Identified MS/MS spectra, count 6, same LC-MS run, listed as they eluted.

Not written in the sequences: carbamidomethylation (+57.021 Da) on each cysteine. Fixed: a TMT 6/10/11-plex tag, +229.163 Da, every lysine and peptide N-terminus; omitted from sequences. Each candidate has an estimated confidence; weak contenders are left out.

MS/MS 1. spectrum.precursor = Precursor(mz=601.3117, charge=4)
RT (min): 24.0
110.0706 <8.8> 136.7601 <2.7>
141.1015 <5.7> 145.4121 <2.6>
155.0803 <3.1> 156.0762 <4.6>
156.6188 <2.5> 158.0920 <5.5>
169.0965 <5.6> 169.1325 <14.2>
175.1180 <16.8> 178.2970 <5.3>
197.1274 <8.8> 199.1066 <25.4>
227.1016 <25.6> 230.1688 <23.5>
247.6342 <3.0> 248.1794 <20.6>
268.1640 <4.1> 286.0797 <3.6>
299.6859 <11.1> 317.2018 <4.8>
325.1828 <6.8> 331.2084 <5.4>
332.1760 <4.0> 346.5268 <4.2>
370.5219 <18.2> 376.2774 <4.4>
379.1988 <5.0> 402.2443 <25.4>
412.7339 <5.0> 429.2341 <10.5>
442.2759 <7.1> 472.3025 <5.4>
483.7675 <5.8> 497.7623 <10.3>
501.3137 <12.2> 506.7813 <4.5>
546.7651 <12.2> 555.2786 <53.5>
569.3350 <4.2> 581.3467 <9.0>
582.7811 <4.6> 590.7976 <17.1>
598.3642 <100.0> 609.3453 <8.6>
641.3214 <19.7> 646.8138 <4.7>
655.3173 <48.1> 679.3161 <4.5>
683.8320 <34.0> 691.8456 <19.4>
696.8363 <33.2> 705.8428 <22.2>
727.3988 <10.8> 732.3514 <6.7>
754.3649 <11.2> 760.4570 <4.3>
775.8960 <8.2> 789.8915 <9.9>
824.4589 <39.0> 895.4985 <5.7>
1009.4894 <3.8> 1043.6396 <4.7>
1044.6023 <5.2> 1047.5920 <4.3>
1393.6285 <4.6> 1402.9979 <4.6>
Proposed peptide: SSARPEHDAETPAPEPVAGVR
How sure: 99%
Molecular formula: C99[13C]4H165N30[15N]O35
Precursor mass error: -0.5 ppm
Bond coverage: 15 of 20
Peaks accounted for: {"110.07": "H immonium", "141.10": "internal PA-CO", "158.09": "y1-NH3", "169.10": "internal PA", "169.13": "internal PV-CO", "175.12": "y1", "197.13": "internal PV", "199.11": "internal TP", "227.10": "internal PE", "230.17": "whole tag", "268.16": "internal PVA", "299.69": "y6++", "317.20": "b1", "325.18": "internal PVAG", "331.21": "y3", "332.18": "b7+++", "370.52": "b8+++", "402.24": "y4", "412.73": "y8++", "429.23": "b6++", "497.76": "b7++", "501.31": "y5", "546.77": "b8-NH3++", "555.28": "b8++", "581.35": "y6-NH3", "590.80": "b9++", "598.36": "y6", "646.81": "b10-NH3++", "655.32": "b10++", "696.84": "b11-H2O++", "705.84": "b11++", "727.40": "y7", "754.36": "b12++", "789.89": "b13++", "824.46": "y8", "895.50": "y9"}

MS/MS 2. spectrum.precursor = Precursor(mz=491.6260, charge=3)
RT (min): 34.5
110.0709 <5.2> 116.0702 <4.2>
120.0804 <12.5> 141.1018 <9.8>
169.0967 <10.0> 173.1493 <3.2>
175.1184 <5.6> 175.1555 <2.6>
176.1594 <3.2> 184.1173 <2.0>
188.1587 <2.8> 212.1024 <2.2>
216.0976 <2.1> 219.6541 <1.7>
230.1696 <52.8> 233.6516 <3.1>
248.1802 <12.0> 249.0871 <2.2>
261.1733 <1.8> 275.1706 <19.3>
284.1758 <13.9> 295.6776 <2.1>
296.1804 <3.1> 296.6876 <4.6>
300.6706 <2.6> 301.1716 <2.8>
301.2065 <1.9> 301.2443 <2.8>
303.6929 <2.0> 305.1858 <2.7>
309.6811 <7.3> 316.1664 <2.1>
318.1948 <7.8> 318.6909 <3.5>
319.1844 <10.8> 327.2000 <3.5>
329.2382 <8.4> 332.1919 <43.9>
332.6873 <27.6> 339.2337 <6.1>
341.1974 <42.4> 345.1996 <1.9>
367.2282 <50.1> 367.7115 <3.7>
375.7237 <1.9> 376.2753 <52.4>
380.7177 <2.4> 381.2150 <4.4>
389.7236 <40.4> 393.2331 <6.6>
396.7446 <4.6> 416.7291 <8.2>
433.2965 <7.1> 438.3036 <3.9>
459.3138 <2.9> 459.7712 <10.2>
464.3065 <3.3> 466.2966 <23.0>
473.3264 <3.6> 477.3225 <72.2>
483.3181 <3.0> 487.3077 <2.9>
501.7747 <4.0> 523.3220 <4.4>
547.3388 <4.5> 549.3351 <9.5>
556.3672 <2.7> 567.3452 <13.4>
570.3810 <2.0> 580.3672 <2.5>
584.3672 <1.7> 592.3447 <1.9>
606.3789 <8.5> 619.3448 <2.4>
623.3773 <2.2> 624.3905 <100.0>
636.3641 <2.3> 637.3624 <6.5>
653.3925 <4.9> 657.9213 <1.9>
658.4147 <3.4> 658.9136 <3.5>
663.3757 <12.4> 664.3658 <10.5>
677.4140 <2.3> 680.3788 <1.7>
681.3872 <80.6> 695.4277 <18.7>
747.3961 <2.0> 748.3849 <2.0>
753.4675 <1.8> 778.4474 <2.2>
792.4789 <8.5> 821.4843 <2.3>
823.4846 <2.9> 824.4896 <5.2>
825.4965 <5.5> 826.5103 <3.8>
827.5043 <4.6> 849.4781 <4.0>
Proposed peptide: HVTNPAFTK
How sure: 99%
Molecular formula: C62[13C]8H111N15[15N]2O17
Precursor mass error: +0.6 ppm
Bond coverage: 8 of 8
Peaks accounted for: {"110.07": "H immonium", "120.08": "F immonium", "141.10": "internal PA-CO", "169.10": "internal PA", "184.12": "b1++", "212.10": "internal NP", "216.10": "internal TN", "230.17": "whole tag", "233.65": "b2++", "275.17": "b3-H2O++", "284.18": "b3++", "303.69": "y3-H2O++", "316.17": "internal PAF", "332.19": "b4-H2O++", "332.69": "b4-NH3++", "339.23": "a1", "341.20": "b4++", "367.23": "b1", "376.28": "y1", "380.72": "b5-H2O++", "389.72": "b5++", "396.74": "y5++", "416.73": "b6-NH3++", "438.30": "a2", "459.31": "y2-H2O", "466.30": "b2", "477.32": "y2", "549.34": "b3-H2O", "567.35": "b3", "606.38": "y3-H2O", "624.39": "y3", "653.39": "a4", "663.38": "b4-H2O", "664.37": "b4-NH3", "677.41": "y4-H2O", "681.39": "b4", "695.43": "y4", "792.48": "y5", "821.48": "a6", "849.48": "b6"}

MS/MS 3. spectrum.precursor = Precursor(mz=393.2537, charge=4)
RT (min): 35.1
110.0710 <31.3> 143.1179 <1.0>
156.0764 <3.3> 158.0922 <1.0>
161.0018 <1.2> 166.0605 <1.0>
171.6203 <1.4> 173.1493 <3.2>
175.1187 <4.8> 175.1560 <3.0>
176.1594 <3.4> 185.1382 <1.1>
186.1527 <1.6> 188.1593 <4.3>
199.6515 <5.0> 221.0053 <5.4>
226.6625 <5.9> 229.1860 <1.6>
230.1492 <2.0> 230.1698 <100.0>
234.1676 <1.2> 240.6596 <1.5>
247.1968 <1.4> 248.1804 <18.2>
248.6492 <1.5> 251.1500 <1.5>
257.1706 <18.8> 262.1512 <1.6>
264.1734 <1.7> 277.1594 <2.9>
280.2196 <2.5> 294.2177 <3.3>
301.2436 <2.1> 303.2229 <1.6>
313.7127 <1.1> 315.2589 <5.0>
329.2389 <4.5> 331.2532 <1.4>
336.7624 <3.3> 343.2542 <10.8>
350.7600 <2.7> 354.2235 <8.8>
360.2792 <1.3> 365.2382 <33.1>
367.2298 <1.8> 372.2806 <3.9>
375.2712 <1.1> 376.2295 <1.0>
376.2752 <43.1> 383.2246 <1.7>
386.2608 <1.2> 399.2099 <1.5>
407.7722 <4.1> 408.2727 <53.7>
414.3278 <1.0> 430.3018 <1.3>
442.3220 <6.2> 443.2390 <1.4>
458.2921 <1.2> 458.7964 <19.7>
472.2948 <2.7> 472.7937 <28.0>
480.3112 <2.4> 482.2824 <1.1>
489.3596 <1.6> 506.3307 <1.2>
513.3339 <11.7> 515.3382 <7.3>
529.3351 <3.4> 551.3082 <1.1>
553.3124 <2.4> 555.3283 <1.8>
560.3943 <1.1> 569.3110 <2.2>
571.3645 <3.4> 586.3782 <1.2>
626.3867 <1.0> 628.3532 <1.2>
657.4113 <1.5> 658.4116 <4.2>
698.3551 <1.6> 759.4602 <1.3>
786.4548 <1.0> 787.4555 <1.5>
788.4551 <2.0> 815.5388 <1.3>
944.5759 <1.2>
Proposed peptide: KIDELHK
How sure: 95%
Molecular formula: C63[13C]12H127N14[15N]3O18
Precursor mass error: -0.1 ppm
Bond coverage: 6 of 6
Peaks accounted for: {"110.07": "H immonium", "230.17": "whole tag", "257.17": "y2++", "294.22": "b1++", "313.71": "y3++", "350.76": "b2++", "376.28": "y1", "408.27": "b3++", "472.79": "b4++", "513.33": "y2", "529.34": "b5++", "815.54": "b3", "944.58": "b4"}

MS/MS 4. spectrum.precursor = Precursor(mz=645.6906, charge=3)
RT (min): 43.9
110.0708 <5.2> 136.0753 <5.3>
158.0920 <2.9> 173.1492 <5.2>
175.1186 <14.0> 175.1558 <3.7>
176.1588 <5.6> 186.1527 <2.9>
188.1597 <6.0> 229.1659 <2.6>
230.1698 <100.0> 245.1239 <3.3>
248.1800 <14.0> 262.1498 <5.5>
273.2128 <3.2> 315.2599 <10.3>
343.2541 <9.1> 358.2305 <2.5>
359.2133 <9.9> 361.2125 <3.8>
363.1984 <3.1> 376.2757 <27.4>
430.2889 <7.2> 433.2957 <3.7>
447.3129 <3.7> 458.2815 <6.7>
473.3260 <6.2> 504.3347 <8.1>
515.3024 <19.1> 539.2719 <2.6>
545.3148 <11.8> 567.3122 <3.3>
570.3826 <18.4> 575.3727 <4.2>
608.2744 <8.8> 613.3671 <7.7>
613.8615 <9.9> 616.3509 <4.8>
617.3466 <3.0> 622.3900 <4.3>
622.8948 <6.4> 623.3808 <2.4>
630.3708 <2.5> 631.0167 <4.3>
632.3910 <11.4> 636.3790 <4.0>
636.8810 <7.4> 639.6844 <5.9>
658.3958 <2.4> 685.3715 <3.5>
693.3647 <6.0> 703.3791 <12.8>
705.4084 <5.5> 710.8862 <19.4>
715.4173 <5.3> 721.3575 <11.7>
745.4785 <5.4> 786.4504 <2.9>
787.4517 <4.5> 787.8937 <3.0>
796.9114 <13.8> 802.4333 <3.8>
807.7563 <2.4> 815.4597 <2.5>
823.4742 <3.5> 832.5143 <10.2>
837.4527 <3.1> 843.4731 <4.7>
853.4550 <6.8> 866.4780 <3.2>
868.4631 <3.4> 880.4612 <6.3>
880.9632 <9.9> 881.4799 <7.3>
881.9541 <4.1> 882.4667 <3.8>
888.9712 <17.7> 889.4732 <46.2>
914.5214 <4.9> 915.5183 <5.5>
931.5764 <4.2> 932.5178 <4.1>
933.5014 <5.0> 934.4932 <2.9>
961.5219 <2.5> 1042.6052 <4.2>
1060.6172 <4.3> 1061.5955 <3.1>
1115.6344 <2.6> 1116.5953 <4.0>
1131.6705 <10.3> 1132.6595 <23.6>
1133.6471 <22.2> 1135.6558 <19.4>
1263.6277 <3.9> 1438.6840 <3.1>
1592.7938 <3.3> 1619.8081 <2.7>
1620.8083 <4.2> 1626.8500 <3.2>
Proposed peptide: IGDTSVSYKYTSR
How sure: 99%
Molecular formula: C80[13C]8H141N19[15N]2O27
Precursor mass error: -0.8 ppm
Bond coverage: 10 of 12
Peaks accounted for: {"136.08": "Y immonium", "158.09": "y1-NH3", "175.12": "y1", "230.17": "whole tag", "245.12": "y2-NH3", "262.15": "y2", "315.26": "a1", "343.25": "b1", "363.20": "y3", "515.30": "b3", "567.31": "y7++", "616.35": "b4", "639.68": "parent-H2O+++", "685.37": "b5-H2O", "703.38": "b5", "705.41": "b9++", "710.89": "y10++", "787.89": "y12-H2O++", "796.91": "y12++", "837.45": "b11++", "866.48": "y5-NH3", "880.96": "b12++", "889.47": "b7", "1116.60": "y7-NH3", "1592.79": "y12"}

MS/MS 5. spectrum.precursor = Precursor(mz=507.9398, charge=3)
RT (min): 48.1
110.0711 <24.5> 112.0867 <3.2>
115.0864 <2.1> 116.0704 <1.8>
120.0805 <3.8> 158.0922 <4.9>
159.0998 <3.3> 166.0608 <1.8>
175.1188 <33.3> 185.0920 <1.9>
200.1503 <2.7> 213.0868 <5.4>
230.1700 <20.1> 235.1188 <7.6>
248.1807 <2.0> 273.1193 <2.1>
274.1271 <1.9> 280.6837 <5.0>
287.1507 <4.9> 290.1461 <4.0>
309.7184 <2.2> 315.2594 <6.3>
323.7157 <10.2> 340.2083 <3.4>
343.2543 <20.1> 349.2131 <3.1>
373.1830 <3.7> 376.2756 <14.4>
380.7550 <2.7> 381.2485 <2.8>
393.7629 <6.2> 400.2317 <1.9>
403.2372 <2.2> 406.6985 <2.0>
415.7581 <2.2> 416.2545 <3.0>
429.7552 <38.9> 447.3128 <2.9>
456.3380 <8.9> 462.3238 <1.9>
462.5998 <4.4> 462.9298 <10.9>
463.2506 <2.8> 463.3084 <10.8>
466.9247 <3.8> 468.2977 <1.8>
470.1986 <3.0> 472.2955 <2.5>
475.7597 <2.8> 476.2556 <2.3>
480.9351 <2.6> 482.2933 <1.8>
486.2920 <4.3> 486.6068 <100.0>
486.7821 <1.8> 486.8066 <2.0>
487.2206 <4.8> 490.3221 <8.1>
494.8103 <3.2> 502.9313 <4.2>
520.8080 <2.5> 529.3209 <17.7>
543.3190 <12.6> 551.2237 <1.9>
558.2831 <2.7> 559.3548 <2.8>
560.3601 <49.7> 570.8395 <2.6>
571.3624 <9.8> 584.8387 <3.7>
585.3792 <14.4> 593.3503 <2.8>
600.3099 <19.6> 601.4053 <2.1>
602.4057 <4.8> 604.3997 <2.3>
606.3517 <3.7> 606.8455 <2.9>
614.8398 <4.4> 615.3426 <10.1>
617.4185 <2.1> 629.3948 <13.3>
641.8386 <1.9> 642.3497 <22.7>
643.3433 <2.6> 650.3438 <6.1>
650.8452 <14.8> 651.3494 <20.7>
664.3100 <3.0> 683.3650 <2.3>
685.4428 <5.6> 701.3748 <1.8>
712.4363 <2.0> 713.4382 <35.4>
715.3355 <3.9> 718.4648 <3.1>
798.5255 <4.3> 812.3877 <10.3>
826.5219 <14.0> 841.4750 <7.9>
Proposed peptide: LFRPDLNM[Oxidation]DR
How sure: 99%
Molecular formula: C63[13C]4H109N18[15N]O19S
Precursor mass error: +0.2 ppm
Bond coverage: 8 of 9
Peaks accounted for: {"112.09": "R-NH3 immonium", "120.08": "F immonium", "158.09": "y1-NH3", "175.12": "y1", "230.17": "whole tag", "273.12": "y2-NH3", "290.15": "y2", "315.26": "a1", "323.72": "b3++", "343.25": "b1", "373.18": "y3-CH4SO", "429.76": "b5++", "462.32": "a2", "486.29": "b6++", "486.61": "parent-CH4SO+++", "490.32": "b2", "543.32": "b7++", "551.22": "y4", "600.31": "y5-CH4SO", "629.39": "b3-NH3", "664.31": "y5", "715.34": "y6-CH4SO", "812.39": "y7-CH4SO", "841.48": "b5-NH3"}
Probable co-eluting peptide: LIEQIHPSK (3+), giving y1 376.28, b2 456.34, y2 463.31, y3 560.36, b3 585.38, b4 713.44, b5 826.52

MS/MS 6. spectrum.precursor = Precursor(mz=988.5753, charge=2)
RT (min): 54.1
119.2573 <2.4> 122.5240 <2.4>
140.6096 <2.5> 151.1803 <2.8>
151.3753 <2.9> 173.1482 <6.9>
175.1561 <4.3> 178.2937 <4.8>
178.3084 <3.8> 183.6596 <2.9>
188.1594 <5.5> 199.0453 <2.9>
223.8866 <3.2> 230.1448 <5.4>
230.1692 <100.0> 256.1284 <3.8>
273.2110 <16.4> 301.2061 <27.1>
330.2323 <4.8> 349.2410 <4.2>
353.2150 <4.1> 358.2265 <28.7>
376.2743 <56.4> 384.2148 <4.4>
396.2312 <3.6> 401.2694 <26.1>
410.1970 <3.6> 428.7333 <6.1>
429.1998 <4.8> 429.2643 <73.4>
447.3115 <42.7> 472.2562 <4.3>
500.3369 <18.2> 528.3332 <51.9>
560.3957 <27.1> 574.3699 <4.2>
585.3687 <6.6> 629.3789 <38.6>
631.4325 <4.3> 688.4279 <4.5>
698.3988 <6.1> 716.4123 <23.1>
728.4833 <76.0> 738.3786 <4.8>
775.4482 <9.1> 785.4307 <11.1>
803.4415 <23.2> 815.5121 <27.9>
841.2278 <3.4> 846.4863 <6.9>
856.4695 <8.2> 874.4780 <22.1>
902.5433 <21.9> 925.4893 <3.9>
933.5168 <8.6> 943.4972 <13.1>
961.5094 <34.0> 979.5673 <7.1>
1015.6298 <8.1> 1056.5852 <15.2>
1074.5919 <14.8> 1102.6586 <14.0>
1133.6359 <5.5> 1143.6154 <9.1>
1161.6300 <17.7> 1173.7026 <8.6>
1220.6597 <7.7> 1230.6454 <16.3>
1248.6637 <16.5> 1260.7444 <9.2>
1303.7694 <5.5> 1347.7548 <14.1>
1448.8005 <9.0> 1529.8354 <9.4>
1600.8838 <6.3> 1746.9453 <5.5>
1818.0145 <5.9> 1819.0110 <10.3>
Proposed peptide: AGAVTSSASLSSPALAK
How sure: 99%
Molecular formula: C80[13C]8H152N20[15N]2O28
Precursor mass error: +0.3 ppm
Bond coverage: 16 of 16
Peaks accounted for: {"230.17": "whole tag", "256.13": "internal SPA", "273.21": "a1", "301.21": "b1", "330.23": "a2", "353.22": "internal PALA", "358.23": "b2", "376.27": "y1", "401.27": "a3", "429.26": "b3", "447.31": "y2", "500.34": "a4", "528.33": "b4", "560.40": "y3", "629.38": "b5", "631.43": "y4", "698.40": "b6-H2O", "716.41": "b6", "728.48": "y5", "775.45": "a7", "785.43": "b7-H2O", "803.44": "b7", "815.51": "y6", "846.49": "a8", "856.47": "b8-H2O", "874.48": "b8", "902.54": "y7", "933.52": "a9", "943.50": "b9-H2O", "961.51": "b9", "979.57": "parent-H2O++", "1015.63": "y8", "1056.59": "b10-H2O", "1074.59": "b10", "1102.66": "y9", "1133.64": "a11", "1143.62": "b11-H2O", "1161.63": "b11", "1173.70": "y10", "1220.66": "a12", "1230.65": "b12-H2O", "1248.66": "b12", "1260.74": "y11", "1347.75": "y12", "1448.80": "y13", "1529.84": "b15", "1600.88": "b16"}

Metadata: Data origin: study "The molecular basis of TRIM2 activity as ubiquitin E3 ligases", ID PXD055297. Species listed for the study: Homo sapiens and Mus musculus. Lysis, reduction/alkylation, SP3 trypsin digestion, TMT isobaric labelling, pooling, offline high pH reversed-phase fractionation; nanoLC C18 with DDA on Orbitrap Fusion Lumos, positive mode. Experimental condition: method: TMT isobaric labelling, high pH reversed-phase fractionation, nanoLC-MS/MS DDA; fraction: fraction 3. The peptides result from digestion with trypsin. The fragmentation method was HCD.